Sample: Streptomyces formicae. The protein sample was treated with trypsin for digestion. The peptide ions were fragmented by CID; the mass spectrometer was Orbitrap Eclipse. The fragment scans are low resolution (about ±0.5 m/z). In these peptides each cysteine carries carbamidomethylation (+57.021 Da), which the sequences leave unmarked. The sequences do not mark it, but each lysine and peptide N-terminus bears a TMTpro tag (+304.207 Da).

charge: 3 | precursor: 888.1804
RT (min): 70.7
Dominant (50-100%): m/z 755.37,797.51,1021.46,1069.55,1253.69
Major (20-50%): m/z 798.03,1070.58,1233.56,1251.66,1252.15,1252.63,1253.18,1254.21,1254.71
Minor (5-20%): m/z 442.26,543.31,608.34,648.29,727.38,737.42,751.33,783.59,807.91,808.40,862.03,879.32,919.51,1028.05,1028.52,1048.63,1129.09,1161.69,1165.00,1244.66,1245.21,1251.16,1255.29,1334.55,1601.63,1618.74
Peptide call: TTTPTIELKPSSAPLAAAER - very likely, 90%
Modified residues: only the fixed ones | Chemical formula: C105[13C]14H202N26[15N]4O37 | Mass error: -0.2 ppm | Backbone bonds with an ion: 8 of 19 | Observed mass: 2661.519 Da | Stretches of unproven order: P4-I6, P10-A13, P14-E19
Annotation: {"797.51": "b9++", "1069.55": "y11+", "1070.58": "y11+ isotope", "1048.63": "b7+", "1028.05": "y17++", "807.91": "y13++", "751.33": "y12++", "1244.66": "b19++", "727.38": "y7+", "608.34": "b3+", "1161.69": "b8+", "1129.09": "y19++", "919.51": "b6+"}